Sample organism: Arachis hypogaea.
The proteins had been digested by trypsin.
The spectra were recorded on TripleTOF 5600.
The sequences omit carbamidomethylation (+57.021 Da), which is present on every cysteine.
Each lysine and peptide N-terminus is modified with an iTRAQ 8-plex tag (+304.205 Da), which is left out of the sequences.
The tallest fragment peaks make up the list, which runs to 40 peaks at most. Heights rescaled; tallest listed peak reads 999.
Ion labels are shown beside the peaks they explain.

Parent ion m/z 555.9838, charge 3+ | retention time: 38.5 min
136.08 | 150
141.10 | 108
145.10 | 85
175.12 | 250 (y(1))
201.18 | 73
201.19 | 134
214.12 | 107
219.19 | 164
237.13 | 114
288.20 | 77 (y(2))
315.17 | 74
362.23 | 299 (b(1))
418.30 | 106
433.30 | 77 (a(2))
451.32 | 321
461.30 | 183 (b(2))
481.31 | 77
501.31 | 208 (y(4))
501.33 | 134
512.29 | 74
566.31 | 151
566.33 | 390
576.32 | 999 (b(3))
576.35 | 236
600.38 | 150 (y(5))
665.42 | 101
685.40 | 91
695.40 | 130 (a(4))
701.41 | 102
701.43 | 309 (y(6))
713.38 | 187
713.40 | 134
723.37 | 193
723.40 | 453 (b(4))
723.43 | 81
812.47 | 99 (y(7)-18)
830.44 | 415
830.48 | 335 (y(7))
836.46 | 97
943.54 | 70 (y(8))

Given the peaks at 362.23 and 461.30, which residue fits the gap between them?
Measured gap 99.07 versus residue mass 99.07: a match to valine (V).

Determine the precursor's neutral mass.
1664.930 Da. Working: subtract the proton mass 1.00728 from the m/z, then multiply by 3.

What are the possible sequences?
GVDFIETVNVIR (confident, 99%)